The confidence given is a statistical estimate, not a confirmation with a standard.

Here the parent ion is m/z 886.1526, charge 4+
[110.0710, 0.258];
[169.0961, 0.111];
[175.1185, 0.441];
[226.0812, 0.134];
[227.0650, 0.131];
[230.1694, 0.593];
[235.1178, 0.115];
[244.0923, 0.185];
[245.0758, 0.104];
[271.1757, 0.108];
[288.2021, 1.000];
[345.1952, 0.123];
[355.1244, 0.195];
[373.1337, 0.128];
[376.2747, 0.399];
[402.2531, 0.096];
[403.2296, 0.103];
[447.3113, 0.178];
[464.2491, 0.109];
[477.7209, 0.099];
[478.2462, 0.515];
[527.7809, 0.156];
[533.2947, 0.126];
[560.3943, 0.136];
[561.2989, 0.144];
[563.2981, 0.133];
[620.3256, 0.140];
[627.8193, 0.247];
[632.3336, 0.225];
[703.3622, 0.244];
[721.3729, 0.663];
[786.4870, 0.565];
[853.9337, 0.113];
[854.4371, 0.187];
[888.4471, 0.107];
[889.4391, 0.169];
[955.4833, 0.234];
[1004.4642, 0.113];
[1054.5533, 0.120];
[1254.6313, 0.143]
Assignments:
175.1185  y1+
288.2021  y2+
403.2296  y3+
561.2989  y5+
632.3336  y6+
889.4391  y9+
402.2531  b2+
533.2947  b3+
620.3256  b4+
721.3729  b5+
955.4833  b7+
478.2462  b7++
1054.5533  b8+
527.7809  b8++
563.2981  b9++
1254.6313  b10+
627.8193  b10++
271.1757  y2-NH3+
703.3622  b5-H2O+
169.0961  PA internal
226.0812  EN-H2O internal
227.0650  DE-H2O internal
235.1178  PH internal
244.0923  EN internal
245.0758  DE internal
355.1244  ENE-H2O internal
373.1337  ENE internal
110.0710  H immonium
230.1694  cleaved tag
Plausible peptides: {"[+229.1629]-TAMSTPHVAEPAENEQDEQDENGAEASADLR": "90%"}
Formula: C140[13C]4H226N41[15N]O60S | Mass error: +1.8 ppm | Explained intensity: 77% | Cleavages seen: 14 of 30 | Source protein: Moesin (MSN, P26038) | Residues: 465-495 | Order not shown by the fragments: T1-A2, P6-H7, P11-N22, G23-E25, S27-A28

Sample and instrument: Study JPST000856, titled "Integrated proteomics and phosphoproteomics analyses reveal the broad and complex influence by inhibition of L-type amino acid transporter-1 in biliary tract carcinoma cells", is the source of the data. Organism of origin: Homo sapiens. Experimental condition: strain: KKU-100; material: biliary tract cancer cells; extract: whole proteome. The digesting enzyme was trypsin. The measurements were made on Q Exactive.